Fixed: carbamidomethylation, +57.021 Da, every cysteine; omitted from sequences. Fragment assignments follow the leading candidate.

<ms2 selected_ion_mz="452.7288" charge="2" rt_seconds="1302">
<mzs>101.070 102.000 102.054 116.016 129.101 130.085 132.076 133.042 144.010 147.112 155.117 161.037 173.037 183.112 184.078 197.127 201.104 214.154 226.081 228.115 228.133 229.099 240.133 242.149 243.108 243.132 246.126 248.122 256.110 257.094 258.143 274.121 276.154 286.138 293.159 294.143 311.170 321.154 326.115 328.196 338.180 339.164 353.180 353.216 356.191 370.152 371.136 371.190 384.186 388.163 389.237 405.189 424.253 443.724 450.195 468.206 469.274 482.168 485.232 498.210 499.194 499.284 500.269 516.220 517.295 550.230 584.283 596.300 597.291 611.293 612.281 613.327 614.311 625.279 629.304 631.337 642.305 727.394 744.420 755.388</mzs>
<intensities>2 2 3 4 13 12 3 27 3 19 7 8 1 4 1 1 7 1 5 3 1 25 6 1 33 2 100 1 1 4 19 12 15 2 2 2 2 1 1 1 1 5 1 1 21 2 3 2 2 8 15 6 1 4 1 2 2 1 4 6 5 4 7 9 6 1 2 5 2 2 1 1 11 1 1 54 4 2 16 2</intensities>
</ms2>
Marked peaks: {"147.11": "y1 +K", "276.15": "y2 +E", "389.24": "y3 +I", "517.30": "y4 +Q", "631.34": "y5 +N", "744.42": "y6 +L", "274.12": "b2 +CL", "388.16": "b3 +N", "516.22": "b4 +Q", "629.30": "b5 +I", "129.10": "y1-H2O", "130.09": "y1-NH3", "258.14": "y2-H2O", "499.28": "y4-H2O", "500.27": "y4-NH3", "613.33": "y5-H2O", "614.31": "y5-NH3", "727.39": "y6-NH3", "256.11": "b2-H2O", "370.15": "b3-H2O", "371.14": "b3-NH3", "498.21": "b4-H2O", "499.19": "b4-NH3", "611.29": "b5-H2O", "612.28": "b5-NH3", "133.04": "a1", "246.13": "a2", "443.72": "precursor-H2O++", "214.15": "internal-QI-CO", "228.13": "internal-LN", "242.15": "internal-QI", "243.11": "internal-NQ", "243.13": "internal-IE", "353.18": "internal-QIE-H2O", "356.19": "internal-LNQ", "371.19": "internal-QIE", "469.27": "internal-LNQI", "485.23": "internal-NQIE", "101.07": "Q immonium", "102.05": "E immonium"}
Peptide: CLNQIEK
Certainty: 99%
Other possibilities: none found
Monoisotopic mass: 903.4484 Da
Mass error: -5.9 ppm
Share of listed intensity explained: 77%
Cleavages seen: 6 of 6
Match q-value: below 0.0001
Protein's organism: Flavobacterium johnsoniae
Stretches of unproven order: none

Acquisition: The sample was sourced from Flavobacterium johnsoniae UW101. Recorded for this sample: strain: UW101; material: soluble fraction; extract: SDS-PAGE gel bands, trypsin digest. Protein cleavage by trypsin. The measurements were made on Orbitrap Fusion Lumos.